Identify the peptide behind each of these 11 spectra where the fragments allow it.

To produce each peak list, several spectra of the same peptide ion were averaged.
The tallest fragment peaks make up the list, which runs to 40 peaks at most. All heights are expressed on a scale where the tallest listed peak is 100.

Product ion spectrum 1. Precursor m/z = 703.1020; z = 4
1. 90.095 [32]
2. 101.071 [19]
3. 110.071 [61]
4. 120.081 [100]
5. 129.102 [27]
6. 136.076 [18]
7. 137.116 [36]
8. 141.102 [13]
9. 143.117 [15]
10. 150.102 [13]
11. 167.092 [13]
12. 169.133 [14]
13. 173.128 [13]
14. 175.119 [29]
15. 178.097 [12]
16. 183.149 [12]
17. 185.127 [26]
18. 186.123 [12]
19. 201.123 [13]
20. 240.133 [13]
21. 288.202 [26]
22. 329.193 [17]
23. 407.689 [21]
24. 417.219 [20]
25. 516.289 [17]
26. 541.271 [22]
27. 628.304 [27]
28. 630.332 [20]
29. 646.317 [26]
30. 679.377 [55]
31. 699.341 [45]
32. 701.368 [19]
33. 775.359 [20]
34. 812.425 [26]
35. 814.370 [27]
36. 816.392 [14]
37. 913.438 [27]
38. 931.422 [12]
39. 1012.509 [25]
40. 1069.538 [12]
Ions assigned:
201.123 b2
329.193 b4
240.133 b3-H2O
628.304 b12-H2O++
173.128 a2
101.071 imm. Q
110.071 imm. H
136.076 imm. Y
Candidate: ISGAGIQESHVH[Carbamidomethyl]DVTITK[Carbamidomethyl]ESPNYR[Carbamidomethyl]
P(correct): 0.10
Other contenders: ISGAGIQESH[Carbamidomethyl]VHDVTITK[Carbamidomethyl]ESPNYR[Carbamidomethyl] (0.10); ISGAGIQESH[Carbamidomethyl]VH[Carbamidomethyl]DVTITKESPNYR[Carbamidomethyl] (0.10); anything else (0.70)

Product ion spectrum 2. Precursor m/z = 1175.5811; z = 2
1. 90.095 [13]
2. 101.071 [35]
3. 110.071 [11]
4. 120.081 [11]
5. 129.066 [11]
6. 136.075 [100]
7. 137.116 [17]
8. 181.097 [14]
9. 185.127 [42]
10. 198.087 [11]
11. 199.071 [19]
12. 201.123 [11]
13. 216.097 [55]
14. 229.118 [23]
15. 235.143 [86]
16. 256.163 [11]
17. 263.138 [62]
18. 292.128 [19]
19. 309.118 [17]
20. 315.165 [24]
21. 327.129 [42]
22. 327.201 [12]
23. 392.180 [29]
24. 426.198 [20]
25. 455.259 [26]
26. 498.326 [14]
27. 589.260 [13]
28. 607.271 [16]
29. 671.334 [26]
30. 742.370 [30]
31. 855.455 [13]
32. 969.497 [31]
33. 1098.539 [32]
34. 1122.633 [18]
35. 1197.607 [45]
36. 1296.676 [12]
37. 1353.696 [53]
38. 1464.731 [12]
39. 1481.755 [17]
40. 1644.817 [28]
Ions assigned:
185.127 y1
256.163 y2
327.201 y3
455.259 y4
671.334 y6
742.370 y7
855.455 y8
969.497 y9
1098.539 y10
1197.607 y11
1296.676 y12
1353.696 y13
1481.755 y14
1644.817 y15
263.138 b2
392.180 b3
607.271 b5
1464.731 y14-NH3
589.260 b5-H2O
235.143 a2
198.087 internal-SQ-H2O
201.123 internal-VE-CO
216.097 internal-SQ
229.118 internal-VE
292.128 internal-YQ
315.165 internal-SQV
101.071 imm. Q
136.075 imm. Y
Candidate: YVESQVYQGVVENLASEQAAR[Label:13C(6)15N(4)]
P(correct): 0.99
Modifications: a heavy SILAC label on R21

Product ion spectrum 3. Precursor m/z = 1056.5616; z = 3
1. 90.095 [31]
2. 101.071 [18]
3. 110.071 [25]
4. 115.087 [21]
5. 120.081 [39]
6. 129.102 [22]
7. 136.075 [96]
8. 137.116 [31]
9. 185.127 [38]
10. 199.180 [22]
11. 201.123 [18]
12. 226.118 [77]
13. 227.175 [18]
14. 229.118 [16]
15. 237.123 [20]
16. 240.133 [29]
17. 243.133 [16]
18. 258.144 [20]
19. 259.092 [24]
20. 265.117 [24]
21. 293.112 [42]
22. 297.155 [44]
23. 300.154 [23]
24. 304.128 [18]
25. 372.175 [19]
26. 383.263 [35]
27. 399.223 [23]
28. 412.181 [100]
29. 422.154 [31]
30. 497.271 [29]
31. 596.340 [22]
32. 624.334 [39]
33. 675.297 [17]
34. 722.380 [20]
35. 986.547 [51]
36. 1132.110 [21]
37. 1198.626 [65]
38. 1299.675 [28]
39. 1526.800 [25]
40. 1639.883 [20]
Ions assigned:
185.127 y1
383.263 y3
722.380 y6
986.547 y8
1198.626 y10
1299.675 y11
1526.800 y13
1639.883 y14
1132.110 y20++
258.144 b3
240.133 b3-H2O
129.102 a2
297.155 internal-PQA
300.154 internal-ADL
372.175 internal-EEL
399.223 internal-ADLV
412.181 internal-PQAD
422.154 internal-YEE
624.334 internal-PQADLV
101.071 imm. Q
110.071 imm. H
136.075 imm. Y
Candidate: VGTYEELIPQADLVINLTPDK[Label:13C(6)15N(2)]QHSDVVR[Label:13C(6)15N(4)]
P(correct): 0.90
Modifications: a heavy SILAC label on K21 and a heavy SILAC label on R28

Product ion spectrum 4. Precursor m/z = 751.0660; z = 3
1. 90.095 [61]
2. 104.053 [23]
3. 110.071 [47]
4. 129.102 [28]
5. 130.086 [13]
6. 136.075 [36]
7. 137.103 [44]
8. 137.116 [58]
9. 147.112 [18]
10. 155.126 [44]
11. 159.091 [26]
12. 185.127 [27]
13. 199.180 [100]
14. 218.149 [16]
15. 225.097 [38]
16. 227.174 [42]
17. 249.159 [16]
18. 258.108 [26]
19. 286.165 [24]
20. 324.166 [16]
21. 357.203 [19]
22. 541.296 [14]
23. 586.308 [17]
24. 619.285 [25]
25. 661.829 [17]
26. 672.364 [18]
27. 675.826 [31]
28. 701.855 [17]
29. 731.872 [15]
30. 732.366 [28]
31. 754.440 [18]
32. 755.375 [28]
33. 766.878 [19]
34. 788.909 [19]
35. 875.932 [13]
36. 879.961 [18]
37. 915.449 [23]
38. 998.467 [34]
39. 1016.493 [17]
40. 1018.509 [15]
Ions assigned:
155.126 y1
286.165 y2
357.203 y3
586.308 y5
227.174 b2
137.116 y1-H2O
199.180 a2
104.053 imm. M
110.071 imm. H
Candidate: LLASEK[Label:13C(6)15N(2)]DRHEHELVTQAMK[Label:13C(6)15N(2)]
P(correct): 0.90
Modifications: a heavy SILAC label on K6 and a heavy SILAC label on K19

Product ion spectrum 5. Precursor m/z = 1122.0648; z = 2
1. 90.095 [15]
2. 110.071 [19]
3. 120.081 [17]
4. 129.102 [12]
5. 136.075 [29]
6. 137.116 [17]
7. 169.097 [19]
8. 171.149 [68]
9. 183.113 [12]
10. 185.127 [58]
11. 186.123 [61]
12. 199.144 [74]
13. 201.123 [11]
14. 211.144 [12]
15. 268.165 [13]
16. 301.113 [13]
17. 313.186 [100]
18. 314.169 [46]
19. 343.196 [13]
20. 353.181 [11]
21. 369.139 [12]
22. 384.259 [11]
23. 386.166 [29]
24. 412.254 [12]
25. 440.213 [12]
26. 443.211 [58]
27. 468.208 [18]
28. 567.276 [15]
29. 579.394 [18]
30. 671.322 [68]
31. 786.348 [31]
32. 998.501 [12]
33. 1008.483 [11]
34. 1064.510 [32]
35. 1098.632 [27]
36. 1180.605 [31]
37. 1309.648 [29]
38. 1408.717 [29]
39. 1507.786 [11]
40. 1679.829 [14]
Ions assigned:
199.144 b2
313.186 b3
412.254 b4
567.276 b6-NH3
1180.605 b11-H2O
1507.786 b14-H2O
171.149 a2
384.259 a4
314.169 internal-DVV
386.166 internal-NVGD
443.211 internal-DVVE
Candidate: VVNVGDVVEVM[Carbamidomethyl]VLDIDEER[Carbamidomethyl]
P(correct): 0.50
Other contenders: anything else (0.50)

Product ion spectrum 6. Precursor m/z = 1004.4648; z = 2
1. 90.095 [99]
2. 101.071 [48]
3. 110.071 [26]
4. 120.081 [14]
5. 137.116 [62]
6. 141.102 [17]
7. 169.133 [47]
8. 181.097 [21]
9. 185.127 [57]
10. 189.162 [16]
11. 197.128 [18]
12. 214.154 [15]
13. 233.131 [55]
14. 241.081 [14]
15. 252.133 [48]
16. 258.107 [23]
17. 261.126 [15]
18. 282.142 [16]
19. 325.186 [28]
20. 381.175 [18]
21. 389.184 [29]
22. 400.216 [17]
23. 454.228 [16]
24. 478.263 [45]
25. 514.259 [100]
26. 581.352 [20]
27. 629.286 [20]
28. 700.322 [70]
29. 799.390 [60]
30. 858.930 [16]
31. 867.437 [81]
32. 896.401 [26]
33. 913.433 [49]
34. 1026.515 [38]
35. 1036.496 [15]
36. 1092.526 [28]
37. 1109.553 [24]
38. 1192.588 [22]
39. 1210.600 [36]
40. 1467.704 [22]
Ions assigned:
261.126 b2
389.184 b3
197.128 b2-CH4SO
325.186 b3-CH4SO
233.131 a2
101.071 imm. Q
Candidate: M[Oxidation]IQE[Carbamidomethyl]QTMLNVADNSGAR[Carbamidomethyl]
P(correct): 0.45
Other contenders: M[Carbamidomethyl]IQEQTM[Oxidation]LNVADNSGAR[Carbamidomethyl] (0.05); anything else (0.50)

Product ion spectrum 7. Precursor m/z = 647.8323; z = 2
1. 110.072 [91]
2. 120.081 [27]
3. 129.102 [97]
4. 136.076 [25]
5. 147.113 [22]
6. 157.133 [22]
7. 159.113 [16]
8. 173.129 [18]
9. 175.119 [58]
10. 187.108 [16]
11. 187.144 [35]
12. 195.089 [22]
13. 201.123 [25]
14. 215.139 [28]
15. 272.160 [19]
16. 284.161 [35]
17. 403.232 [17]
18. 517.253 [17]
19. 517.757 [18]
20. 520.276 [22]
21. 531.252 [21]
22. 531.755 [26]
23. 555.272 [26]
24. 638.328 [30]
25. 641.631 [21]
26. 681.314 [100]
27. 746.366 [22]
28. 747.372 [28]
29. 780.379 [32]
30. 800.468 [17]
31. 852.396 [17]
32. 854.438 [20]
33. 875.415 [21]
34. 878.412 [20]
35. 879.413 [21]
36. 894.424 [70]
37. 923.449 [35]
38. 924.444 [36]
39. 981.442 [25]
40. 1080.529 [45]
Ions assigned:
175.119 y1
681.314 y6
780.379 y7
894.424 y8
1080.529 y10
215.139 b2
531.755 y10-H2O++
284.161 b3-H2O
187.144 a2
120.081 imm. F
Candidate: ITSVNVGGM[Carbamyl]AFR
P(correct): 0.90
Modifications: carbamylation on M9

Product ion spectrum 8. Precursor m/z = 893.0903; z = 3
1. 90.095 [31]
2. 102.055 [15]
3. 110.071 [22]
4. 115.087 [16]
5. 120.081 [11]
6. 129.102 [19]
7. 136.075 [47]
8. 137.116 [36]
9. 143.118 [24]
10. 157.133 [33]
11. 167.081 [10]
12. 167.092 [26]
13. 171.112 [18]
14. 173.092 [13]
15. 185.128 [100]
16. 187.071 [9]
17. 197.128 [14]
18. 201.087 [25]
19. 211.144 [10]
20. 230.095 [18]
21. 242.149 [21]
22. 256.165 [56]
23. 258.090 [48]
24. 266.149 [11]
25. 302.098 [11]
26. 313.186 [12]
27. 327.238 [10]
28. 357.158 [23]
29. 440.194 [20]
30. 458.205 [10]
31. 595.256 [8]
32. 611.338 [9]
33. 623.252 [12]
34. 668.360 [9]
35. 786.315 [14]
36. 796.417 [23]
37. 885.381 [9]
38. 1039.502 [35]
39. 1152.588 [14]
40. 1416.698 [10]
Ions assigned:
185.128 b2
256.165 b3
129.102 y1-H2O
157.133 a2
242.149 internal-AAV
302.098 internal-DGE
313.186 internal-AAVA
102.055 imm. E
110.071 imm. H
136.075 imm. Y
Candidate: IAAVAE[Carbamidomethyl]DGEPCVTYIGAD[Carbamidomethyl]GAGH[Carbamidomethyl]YVK
P(correct): 0.10
Other contenders: IAAVAED[Carbamidomethyl]GEPCVTYIGAD[Carbamidomethyl]GAGH[Carbamidomethyl]YVK (0.10); IAAVAEDGE[Carbamidomethyl]PCVTYIGAD[Carbamidomethyl]GAGH[Carbamidomethyl]YVK (0.05); IAAVAE[Carbamidomethyl]DGE[Carbamidomethyl]PCVTYIGADGAGH[Carbamidomethyl]YVK (0.05); anything else (0.70)

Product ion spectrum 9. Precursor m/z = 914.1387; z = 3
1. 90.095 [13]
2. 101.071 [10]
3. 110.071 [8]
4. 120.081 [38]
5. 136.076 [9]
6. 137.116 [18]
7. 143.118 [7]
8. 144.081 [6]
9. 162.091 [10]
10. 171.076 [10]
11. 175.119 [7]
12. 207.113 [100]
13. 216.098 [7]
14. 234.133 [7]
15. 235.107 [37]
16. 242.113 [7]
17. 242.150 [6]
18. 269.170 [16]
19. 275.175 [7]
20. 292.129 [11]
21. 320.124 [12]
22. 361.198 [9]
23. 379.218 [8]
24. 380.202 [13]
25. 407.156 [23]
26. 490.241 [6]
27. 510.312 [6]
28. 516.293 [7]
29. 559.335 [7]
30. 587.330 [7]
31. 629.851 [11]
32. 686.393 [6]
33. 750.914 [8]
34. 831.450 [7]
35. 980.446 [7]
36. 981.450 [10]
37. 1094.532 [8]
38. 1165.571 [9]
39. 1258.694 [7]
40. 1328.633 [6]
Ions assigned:
235.107 b2
292.129 b3
407.156 b4
207.113 a2
242.150 internal-LQ
320.124 internal-FGD
101.071 imm. Q
110.071 imm. H
120.081 imm. F
143.118 imm. K(ac)
Candidate: SFGDIPLVH[Acetyl]GM[Oxidation]PFISGIGIEALQNK[Acetyl]
P(correct): 0.60
Other contenders: anything else (0.40)

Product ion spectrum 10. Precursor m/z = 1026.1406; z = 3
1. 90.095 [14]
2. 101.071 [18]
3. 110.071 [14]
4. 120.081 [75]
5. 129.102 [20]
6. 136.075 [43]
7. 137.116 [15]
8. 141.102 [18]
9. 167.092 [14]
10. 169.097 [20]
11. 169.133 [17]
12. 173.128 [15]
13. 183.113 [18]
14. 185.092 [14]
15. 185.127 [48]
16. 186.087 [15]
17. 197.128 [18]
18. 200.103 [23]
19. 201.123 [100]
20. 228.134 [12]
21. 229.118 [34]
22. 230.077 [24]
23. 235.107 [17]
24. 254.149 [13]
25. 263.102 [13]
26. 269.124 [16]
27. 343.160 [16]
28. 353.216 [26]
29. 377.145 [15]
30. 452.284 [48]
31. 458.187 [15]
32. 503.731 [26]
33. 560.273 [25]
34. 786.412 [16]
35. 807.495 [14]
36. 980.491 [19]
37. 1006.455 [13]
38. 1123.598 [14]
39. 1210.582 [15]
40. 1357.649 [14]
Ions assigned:
229.118 b2
343.160 b3
458.187 b4
201.123 a2
377.145 internal-NDF
110.071 imm. H
120.081 imm. F
136.075 imm. Y
Candidate: DLNDFATVNATYEAFFTEH[Carbamidomethyl]NATFPAR[Carbamidomethyl]
P(correct): 0.40
Other contenders: DLNDFATVNATYEAFFTE[Carbamidomethyl]HNATFPAR[Carbamidomethyl] (0.10); DLNDFATVNATYE[Carbamidomethyl]AFFTEHNATFPAR[Carbamidomethyl] (0.05); anything else (0.45)

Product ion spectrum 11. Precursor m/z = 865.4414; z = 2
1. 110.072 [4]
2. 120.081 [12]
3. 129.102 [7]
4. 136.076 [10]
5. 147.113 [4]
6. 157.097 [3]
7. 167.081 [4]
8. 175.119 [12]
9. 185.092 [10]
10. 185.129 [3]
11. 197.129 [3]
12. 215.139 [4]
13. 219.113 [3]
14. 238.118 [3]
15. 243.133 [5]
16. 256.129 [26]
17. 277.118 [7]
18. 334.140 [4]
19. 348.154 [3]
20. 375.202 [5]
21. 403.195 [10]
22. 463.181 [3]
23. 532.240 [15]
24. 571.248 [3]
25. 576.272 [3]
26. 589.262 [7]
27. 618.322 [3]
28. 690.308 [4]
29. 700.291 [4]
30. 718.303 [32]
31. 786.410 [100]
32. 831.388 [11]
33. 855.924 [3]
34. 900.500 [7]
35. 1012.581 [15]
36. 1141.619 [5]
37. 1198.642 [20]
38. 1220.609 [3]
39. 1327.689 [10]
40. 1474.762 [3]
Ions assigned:
175.119 y1
618.322 y5
786.410 y7
1012.581 y9
1141.619 y10
1198.642 y11
1474.762 y13
185.092 b2
256.129 b3
403.195 b4
532.240 b5
589.262 b6
718.303 b7
831.388 b8
167.081 b2-H2O
238.118 b3-H2O
571.248 b6-H2O
700.291 b7-H2O
157.097 a2
375.202 a4
690.308 a7
215.139 internal-EL-CO
219.113 internal-AF
243.133 internal-EL
277.118 internal-FE
334.140 internal-FEG
348.154 internal-AFE
463.181 internal-FEGE
120.081 imm. F
Candidate: [Acetyl]-AAAFEGELIPASQIDR
P(correct): 0.99
Modifications: acetylation on the N-terminus

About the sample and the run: The sample derives from Escherichia coli. Fragment ions were generated by HCD.